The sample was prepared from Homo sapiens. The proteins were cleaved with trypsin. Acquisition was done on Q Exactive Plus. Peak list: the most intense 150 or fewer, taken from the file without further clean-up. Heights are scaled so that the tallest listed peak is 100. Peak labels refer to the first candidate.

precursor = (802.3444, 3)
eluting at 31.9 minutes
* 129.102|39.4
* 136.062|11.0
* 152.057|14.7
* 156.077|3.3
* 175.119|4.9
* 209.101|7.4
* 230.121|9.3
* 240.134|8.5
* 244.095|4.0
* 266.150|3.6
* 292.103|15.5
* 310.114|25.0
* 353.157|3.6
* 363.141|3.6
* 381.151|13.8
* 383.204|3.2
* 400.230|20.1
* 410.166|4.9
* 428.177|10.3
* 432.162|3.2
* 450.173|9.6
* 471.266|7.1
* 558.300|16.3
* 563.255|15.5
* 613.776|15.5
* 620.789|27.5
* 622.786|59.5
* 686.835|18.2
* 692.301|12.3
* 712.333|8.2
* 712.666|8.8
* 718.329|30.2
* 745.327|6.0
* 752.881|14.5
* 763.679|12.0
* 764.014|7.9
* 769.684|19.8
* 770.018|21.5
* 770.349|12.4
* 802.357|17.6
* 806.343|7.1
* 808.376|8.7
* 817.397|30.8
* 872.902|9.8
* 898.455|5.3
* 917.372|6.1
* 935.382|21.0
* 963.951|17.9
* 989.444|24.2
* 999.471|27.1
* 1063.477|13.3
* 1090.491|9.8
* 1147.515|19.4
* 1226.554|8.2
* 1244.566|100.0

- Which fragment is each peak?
  y_1 +R 175.119; y_4 +PAG 400.230; y_5 +A 471.266; y_6 +S 558.300; y_7 +C(+57.02) 718.329; y_8 +V 817.397; y_10 +GD 989.444; y_11 +T 1090.491; y_12 +G 1147.515; y_13 +P 1244.566; y_13++ 622.786; y_14++ +K 686.835; y_16++ +NE 808.376; y_17++ +E 872.902; b_3 +GDH 310.114; b_4 +A 381.151; y_4-NH3 383.204; y_13-H2O 1226.554; y_13-H2O++ 613.776; y_19-H3PO4++ 963.951; y_20-H3PO4++ 999.471; b_3-H2O 292.103; b_4-H2O 363.141; b_5-H3PO4 450.173; b_6-H3PO4 563.255; b_7-H3PO4 692.301; b_8-H3PO4 806.343; b_9-H3PO4 935.382; b_10-H3PO4 1063.477; a_4 353.157; precursor-H3PO4+++ 769.684; int HA 209.101; int APA 240.134; int PGTGD 428.177; precursor-H3PO4+++ isotope 770.018; precursor-H3PO4+++ 2nd isotope 770.349

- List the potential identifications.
  GDHAS(+79.97)LENEKPGTGDVC(+57.02)SAPAGR - almost certain

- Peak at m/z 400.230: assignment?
  That's y_4 at m/z 400.230, in other words the last 4 residues (PAGR), charge 1+.

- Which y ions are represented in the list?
  y1, y4, y5, y6, y7, y8, y10, y11, y12, y13, y14, y16 and y17.

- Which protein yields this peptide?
  Raftlin (RFTN1, Q14699), residues 195 to 217.